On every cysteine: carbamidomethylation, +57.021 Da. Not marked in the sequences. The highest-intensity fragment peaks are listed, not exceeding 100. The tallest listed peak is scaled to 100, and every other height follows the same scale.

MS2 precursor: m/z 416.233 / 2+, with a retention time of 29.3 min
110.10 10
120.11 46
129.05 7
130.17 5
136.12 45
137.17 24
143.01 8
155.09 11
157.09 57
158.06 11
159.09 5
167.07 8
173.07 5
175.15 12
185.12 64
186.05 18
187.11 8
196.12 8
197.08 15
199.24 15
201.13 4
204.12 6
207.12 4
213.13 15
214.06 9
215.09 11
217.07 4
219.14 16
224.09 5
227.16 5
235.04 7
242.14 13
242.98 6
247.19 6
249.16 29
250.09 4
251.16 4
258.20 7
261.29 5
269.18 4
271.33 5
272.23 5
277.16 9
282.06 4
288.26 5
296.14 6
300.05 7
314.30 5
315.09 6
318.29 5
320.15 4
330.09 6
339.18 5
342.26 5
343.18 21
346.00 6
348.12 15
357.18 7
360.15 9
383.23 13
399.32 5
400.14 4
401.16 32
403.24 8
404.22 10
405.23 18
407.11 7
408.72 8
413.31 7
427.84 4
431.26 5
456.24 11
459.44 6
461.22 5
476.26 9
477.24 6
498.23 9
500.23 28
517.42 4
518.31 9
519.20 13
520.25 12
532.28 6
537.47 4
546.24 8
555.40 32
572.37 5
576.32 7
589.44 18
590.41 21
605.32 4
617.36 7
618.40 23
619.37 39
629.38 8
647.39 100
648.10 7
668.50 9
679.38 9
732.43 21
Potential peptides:
1. AIFVTDR[+10.0083] [98%]
Formula: C31[13C]6H60N6[15N]4O11
Calculated monoisotopic mass: 830.4526 Da
Explained intensity: 31%
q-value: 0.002
Protein's organism: Homo sapiens
Order not fixed by the main ion series: A1-I2, D6-R7
Interpreted peaks: immonium F (120.11), a2+ (157.09), b2-H2O+ or y1-H2O+ (167.07), y1+ or b2+ (185.12), y2+ (300.05), y3-H2O+ (383.23), y3+ (401.16), b4-H2O+ (413.31), b4+ (431.26), y4+ (500.23), b5+ (532.28), b6-H2O+ (629.38), y5+ (647.39)

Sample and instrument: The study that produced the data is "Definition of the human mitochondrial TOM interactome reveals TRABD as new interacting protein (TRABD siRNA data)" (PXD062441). Sample origin: Homo sapiens. Protease: trypsin. Spectra were recorded on Orbitrap Ascend using HCD fragmentation. Fragments were measured at unit resolution, so match them within 0.5 m/z.